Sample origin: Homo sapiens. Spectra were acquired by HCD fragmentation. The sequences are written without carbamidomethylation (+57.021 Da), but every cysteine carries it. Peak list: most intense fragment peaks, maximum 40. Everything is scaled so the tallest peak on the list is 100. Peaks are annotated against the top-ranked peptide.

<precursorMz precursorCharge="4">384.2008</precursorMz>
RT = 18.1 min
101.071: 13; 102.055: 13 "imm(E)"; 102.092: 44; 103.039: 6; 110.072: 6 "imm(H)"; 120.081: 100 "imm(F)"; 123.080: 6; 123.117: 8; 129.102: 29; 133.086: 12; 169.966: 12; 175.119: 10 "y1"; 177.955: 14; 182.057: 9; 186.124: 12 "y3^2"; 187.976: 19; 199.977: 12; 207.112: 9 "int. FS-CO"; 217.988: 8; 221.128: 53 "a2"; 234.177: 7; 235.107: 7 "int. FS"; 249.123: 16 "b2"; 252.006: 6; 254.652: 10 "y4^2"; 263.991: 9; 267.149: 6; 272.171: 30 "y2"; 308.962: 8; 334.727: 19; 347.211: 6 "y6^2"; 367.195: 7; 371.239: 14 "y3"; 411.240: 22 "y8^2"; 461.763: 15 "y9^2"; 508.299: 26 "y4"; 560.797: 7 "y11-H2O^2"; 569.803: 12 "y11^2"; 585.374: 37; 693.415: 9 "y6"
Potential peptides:
1. TFFSETGAGKHVPR (high, 99%)
PTMs: none | Elemental formula: C69H104N20O20 | Calculated monoisotopic mass: 1532.7736 Da | Intensity explained: 57% | Neutral mass: 1532.774 Da | Order taken from the database: T1-F2, S4-E5, G7-A8, G9-K10